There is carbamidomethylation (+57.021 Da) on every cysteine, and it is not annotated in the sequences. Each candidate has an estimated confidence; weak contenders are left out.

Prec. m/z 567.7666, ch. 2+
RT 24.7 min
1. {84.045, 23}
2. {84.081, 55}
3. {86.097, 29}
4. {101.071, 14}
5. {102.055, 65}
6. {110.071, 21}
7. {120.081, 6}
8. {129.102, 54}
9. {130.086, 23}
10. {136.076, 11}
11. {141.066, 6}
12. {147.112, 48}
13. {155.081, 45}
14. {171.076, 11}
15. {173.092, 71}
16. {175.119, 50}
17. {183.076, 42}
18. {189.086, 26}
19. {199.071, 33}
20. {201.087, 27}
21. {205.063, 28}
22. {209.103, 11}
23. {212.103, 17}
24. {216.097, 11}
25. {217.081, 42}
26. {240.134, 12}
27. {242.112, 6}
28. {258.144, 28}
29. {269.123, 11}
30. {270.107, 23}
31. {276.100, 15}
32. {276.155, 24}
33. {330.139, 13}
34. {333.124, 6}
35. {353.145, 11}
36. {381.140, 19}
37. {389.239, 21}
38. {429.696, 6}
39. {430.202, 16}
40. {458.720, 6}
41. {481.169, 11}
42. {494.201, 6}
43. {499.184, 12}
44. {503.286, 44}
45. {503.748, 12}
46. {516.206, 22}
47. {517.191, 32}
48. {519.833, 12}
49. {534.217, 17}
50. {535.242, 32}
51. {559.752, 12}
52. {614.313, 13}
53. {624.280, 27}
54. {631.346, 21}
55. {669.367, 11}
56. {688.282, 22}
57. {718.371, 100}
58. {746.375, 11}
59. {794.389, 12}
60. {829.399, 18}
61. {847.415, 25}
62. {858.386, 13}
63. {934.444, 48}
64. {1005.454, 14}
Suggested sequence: EASESQNLEK
Match confidence: high
Other candidates: none close
Mods: none | Monoisotopic mass: 1133.5200 Da | Precursor error: -1.2 ppm | Matched intensity: 61% | Protein match: BRCA1-A complex subunit RAP80 (Uimc1, Q5U5Q9) | Protein's organism: Mus musculus | Precursor neutral mass: 1133.519 Da | Order taken from the database: E1-A2, S5-Q6
Annotated peaks: y1 at 147.112; y2 at 276.155; y3 at 389.239; y4 at 503.286; y6 at 718.371; y7 at 847.415; y8 at 934.444; b2 at 201.087; y1-H2O at 129.102; y1-NH3 at 130.086; y2-H2O at 258.144; y5-NH3 at 614.313; y7-H2O at 829.399; y8-H2O²⁺ at 458.720; b2-H2O at 183.076; b3-H2O at 270.107; a1 at 102.055; a2 at 173.092; internal SE-CO at 189.086; internal SE-H2O at 199.071; internal SQ at 216.097; internal SE at 217.081; internal SQN at 330.139; imm(E-H2O) at 84.045; imm(K-NH3) at 84.081; imm(L/I) at 86.097; imm(Q) at 101.071

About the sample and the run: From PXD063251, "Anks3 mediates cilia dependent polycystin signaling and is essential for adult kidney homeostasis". The analysed material came from Mus musculus. Anti-Anks3 immunoprecipitation with Protein G magnetic beads; SDS-PAGE, 75 kDa band excised, in-gel reduction, alkylation and trypsin digestion; nanoACQUITY C18 nanoLC, Orbitrap HCD MS/MS, label-free quantitation, triplicate injections. Experimental condition: strain: Pkd1 flox/flox; Pax8rtTA; TetOCre; material: primary kidney cell culture; extract: anti-Anks3 immunoprecipitate, 75 kDa gel band. Peptides were produced with trypsin as the protease. MS used: Q Exactive Plus.